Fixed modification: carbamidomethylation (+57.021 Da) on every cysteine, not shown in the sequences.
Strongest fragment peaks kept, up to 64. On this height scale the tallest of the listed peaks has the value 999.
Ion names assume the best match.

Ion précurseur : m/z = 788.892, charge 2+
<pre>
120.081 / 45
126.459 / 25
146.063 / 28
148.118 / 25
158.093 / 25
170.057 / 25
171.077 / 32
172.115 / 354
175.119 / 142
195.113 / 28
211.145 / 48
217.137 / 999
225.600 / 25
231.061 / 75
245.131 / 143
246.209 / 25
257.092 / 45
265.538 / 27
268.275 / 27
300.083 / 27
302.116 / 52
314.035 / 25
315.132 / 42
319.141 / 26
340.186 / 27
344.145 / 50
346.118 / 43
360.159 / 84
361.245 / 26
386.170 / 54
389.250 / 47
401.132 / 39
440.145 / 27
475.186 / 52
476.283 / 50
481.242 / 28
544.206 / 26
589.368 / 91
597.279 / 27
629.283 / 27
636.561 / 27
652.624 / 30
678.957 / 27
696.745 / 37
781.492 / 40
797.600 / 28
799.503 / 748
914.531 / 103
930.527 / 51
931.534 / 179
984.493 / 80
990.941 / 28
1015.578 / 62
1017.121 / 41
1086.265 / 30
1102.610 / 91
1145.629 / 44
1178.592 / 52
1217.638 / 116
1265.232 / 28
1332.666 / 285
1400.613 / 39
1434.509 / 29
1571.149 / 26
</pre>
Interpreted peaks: 175.119 = y1, 389.250 = y3, 476.283 = y4, 589.368 = y5, 799.503 = y7, 914.531 = y8, 1015.578 = y9, 1102.610 = y10, 1217.638 = y11, 1332.666 = y12, 245.131 = b2, 360.159 = b3, 475.186 = b4, 158.093 = y1-NH3, 781.492 = y7-H2O, 544.206 = b5-H2O, 217.137 = a2, 211.145 = PI internal, 231.061 = DD internal, 344.145 = IDD internal
Peptide candidates:
1. MIDDSTDPILSTIR | 90%
Molecular formula: C66H113N17O25S
Calculated mass: 1575.7814 Da
Intensity explained: 63%
Bonds covered: 10 of 13
Protein match: Glycogen [starch] synthase, liver (GYS2, P54840)
Measured neutral mass: 1575.769 Da
Order taken from the database: M1-I2, P8-I9, T12-I13

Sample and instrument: The biological material was derived from Homo sapiens. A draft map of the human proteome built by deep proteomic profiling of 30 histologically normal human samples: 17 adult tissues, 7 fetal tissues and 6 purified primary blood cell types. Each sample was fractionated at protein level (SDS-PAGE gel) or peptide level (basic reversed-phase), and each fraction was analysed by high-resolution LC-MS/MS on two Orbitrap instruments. Sample details: clinical group: histologically normal; time: adult; material: liver; extract: basic reversed-phase peptide fractionation; method: basic reversed-phase fractionation, LTQ Orbitrap Elite; fraction: 11. Fragmentation | HCD.